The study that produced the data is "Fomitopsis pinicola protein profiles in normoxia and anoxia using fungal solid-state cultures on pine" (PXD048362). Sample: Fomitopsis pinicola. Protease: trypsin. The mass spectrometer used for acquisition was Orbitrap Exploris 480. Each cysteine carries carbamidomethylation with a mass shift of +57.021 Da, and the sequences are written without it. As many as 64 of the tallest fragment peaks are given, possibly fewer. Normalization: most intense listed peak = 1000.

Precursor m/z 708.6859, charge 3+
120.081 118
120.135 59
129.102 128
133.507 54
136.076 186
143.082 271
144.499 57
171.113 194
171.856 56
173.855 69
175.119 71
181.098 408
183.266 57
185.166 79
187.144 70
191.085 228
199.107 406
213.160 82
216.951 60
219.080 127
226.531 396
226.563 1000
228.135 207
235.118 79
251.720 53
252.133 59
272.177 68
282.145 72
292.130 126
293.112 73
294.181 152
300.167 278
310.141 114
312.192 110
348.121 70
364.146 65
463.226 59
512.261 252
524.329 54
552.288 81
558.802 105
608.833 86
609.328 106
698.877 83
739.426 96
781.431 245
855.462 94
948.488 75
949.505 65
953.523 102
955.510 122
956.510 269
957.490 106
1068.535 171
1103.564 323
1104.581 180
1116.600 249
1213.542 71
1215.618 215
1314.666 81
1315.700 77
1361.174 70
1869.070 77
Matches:
- SMEYSVIVFDTAPTGHTLR [90%]
Calculated monoisotopic mass: 2123.0357 Da
Error: +0.1 ppm
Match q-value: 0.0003
Assignments: imm(F) = 120.08; imm(Y) = 136.08; y1+ = 175.12; a2+ = 191.09; b2+ = 219.08; b3+ = 348.12; y7+ = 781.43; y9+ = 953.52; y10+ = 1068.54; y11+ = 1215.62; y12+ = 1314.67